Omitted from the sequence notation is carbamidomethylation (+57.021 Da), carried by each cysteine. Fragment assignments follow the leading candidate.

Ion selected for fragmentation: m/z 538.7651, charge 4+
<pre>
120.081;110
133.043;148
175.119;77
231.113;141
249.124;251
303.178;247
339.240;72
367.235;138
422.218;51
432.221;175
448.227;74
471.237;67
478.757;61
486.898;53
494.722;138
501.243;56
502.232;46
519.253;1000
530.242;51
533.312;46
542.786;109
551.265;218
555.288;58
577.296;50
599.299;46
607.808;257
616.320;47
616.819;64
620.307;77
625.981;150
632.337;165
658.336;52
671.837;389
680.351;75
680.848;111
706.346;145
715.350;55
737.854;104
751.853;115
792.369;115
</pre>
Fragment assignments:
120.081,Imm-F
133.043,Imm-C(cam)
175.119,y1
249.124,a2
303.178,y2
432.221,y3
494.722,b8-H2O++
501.243,y4-H2O
519.253,y4
551.265,b9-H2O++
555.288,y13+++
607.808,b10-H2O++
616.819,b10++
625.981,y15+++
632.337,y5
671.837,b11-H2O++
680.848,b11++
751.853,b12-H2O++
792.369,y6
Sequence: EFPDHSRHLLQCLSEQR - 0.99
Molecular formula: C91H142N30O29S; Calculated monoisotopic mass: 2151.0280 Da; Measured neutral mass: 2151.031 Da

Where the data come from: Sample conditions: run type: standard. Precursors were fragmented using HCD. Material: synthetic peptides.